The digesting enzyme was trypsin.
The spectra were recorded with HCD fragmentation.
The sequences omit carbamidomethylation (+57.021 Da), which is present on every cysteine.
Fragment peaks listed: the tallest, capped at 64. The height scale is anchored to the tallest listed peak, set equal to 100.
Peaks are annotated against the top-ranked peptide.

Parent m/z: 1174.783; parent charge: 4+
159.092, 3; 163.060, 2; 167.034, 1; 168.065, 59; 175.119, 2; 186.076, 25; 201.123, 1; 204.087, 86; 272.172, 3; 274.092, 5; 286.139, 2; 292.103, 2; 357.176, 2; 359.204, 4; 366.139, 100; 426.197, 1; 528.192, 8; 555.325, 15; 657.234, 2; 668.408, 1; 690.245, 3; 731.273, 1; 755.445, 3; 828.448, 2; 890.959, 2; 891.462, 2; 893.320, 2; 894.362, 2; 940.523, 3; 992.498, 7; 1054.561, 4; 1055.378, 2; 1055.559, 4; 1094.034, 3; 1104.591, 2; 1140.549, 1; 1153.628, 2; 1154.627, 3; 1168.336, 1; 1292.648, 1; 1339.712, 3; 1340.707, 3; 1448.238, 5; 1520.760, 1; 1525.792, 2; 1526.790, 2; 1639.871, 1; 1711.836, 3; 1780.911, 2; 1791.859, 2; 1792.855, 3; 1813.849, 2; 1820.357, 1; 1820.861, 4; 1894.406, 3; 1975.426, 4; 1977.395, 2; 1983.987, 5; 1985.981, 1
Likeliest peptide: no peptide assigned